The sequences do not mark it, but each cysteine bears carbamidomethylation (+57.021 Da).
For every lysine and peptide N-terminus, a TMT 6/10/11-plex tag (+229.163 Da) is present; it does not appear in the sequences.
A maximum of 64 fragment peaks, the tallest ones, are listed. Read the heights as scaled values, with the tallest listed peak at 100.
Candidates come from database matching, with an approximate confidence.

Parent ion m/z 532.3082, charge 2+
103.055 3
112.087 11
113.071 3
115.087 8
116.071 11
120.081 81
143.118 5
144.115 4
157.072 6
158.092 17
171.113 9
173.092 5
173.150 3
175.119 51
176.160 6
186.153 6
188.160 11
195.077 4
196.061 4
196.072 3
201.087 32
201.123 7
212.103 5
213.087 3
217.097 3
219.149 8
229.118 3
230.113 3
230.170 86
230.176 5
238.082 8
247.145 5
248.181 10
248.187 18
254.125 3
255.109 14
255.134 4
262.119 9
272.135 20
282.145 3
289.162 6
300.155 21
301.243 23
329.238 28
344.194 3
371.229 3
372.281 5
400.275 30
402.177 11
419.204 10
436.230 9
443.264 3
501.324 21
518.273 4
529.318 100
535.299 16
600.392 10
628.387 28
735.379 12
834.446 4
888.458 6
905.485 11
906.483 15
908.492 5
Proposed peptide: VAEVFNR (high, 99%)
PTMs: only the fixed ones
Calculated mass: 1062.6025 Da
Error: -0.6 ppm
Explained intensity: 74%
Cleavages seen: 6 of 6
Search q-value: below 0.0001
Measured neutral mass: 1062.602 Da
Fragment assignments: 175.119 -> y1+, 289.162 -> y2+, 436.230 -> y3+, 535.299 -> y4+, 735.379 -> y6+, 329.238 -> b1+, 400.275 -> b2+, 529.318 -> b3+, 628.387 -> b4+, 158.092 -> y1-NH3+, 272.135 -> y2-NH3+, 419.204 -> y3-NH3+, 518.273 -> y4-NH3+, 301.243 -> a1+, 372.281 -> a2+, 501.324 -> a3+, 600.392 -> a4+, 173.092 -> internal AE-CO, 201.087 -> internal AE, 201.123 -> internal EV-CO, 219.149 -> internal VF-CO, 229.118 -> internal EV, 247.145 -> internal VF, 262.119 -> internal FN, 282.145 -> internal AEV-H2O, 300.155 -> internal AEV, 112.087 -> Imm-R-NH3, 120.081 -> Imm-F, 230.170 -> intact tag

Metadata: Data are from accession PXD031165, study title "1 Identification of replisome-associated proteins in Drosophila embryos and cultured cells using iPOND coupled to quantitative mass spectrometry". The origin of the sample is Drosophila melanogaster. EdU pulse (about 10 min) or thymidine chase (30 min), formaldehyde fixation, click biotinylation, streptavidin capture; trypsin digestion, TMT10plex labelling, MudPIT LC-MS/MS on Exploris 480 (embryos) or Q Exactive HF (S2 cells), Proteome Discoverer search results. Sample details: material: whole embryos; time: 3-5 h after egg laying (post-MZT); extract: iPOND streptavidin pull-down of EdU-labelled nascent chromatin; multiplexed conditions: EdU pulse and thymidine chase replicates. Cleaved with trypsin. Method used for fragmentation: HCD.